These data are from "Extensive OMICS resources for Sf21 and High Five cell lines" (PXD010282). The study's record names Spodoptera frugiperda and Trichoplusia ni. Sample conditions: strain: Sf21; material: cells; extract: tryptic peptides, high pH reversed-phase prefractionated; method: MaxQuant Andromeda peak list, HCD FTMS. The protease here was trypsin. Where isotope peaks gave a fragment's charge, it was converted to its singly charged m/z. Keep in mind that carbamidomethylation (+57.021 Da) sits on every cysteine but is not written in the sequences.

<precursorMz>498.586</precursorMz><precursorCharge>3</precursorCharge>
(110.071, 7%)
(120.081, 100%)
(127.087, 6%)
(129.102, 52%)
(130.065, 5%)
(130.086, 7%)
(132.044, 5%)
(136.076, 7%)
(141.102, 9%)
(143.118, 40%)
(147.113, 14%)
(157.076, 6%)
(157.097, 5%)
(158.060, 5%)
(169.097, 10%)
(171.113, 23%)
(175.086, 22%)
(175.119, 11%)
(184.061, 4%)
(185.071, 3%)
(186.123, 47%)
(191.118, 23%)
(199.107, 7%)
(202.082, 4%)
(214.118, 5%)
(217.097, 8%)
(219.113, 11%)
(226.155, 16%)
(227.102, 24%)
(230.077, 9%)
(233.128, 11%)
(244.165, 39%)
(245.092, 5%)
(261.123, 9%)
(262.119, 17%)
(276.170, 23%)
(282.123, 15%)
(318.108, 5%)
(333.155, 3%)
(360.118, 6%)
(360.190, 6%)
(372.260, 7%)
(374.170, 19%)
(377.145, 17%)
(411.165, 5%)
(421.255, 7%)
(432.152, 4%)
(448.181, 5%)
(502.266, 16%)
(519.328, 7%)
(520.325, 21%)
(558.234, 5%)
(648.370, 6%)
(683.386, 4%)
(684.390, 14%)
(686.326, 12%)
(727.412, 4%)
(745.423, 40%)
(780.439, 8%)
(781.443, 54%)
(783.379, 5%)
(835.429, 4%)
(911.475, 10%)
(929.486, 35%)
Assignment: VAFNDW(+15.99)PEFKPK
Confidence in the match: 70%
Alternatives: none
Marked peaks: 147.11 y1; 244.17 y2; 372.26 y3; 519.33 y4; 648.37 y5; 745.42 y6; 171.11 b2; 129.10 y1-18; 130.09 y1-17; 226.16 y2-18; 727.41 y6-18; 929.49 y7-18; 143.12 a2; 333.16 int AFN; 374.17 int PEF; 377.15 int FND; 432.15 int NDW(+15.99); 448.18 int AFND; 502.27 int PEFK; 120.08 imm F